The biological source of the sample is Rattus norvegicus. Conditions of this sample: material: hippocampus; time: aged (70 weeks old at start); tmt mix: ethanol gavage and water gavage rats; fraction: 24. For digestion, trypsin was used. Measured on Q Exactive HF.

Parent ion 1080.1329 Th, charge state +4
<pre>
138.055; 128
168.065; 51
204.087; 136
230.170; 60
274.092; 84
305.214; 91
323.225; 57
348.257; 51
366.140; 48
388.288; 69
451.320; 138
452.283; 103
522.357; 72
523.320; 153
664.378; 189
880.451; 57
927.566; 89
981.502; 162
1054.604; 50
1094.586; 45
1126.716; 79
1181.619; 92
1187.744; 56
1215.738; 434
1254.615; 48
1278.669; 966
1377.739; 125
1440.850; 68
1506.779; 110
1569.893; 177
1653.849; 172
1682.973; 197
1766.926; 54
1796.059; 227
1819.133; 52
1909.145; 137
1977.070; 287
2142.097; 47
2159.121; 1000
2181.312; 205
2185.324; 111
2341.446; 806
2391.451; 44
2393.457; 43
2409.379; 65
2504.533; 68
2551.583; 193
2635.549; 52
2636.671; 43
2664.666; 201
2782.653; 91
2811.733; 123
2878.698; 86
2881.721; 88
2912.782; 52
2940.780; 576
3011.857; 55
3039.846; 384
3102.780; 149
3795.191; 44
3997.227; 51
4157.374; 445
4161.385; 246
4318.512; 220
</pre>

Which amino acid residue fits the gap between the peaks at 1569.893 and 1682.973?
Here the gap is 113.080, a match for leucine or isoleucine (L/I) with its residue mass of 113.084.

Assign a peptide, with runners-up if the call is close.
[TMTpro]-FAPYK[TMTpro]PQEILLK[TMTpro]PLLFEVPSITTDSVFVGR
Posterior probability: 0.99

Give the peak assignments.
305.214,tag ion
452.283,b1
523.320,b2
664.378,y6
880.451,y8
981.502,y9
1094.586,y10
1181.619,y11
1187.744,a5
1215.738,b5
1278.669,y12
1377.739,y13
1440.850,b7
1506.779,y14
1569.893,b8
1653.849,y15
1682.973,b9
1766.926,y16
1796.059,b10
1909.145,b11
1977.070,y18
2341.446,b12
2409.379,y19
2551.583,b14
2635.549,y21
2636.671,a15
2664.666,b15
2811.733,b16
2912.782,a17
2940.780,b17
3011.857,a18
3039.846,b18
3102.780,y25
3795.191,y28

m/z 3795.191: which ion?
The peak at m/z 3795.191 is assigned to y28, which represents the last 28 residues (PYKPQEILLKPLLFEVPSITTDSVFVGR), charge 1+.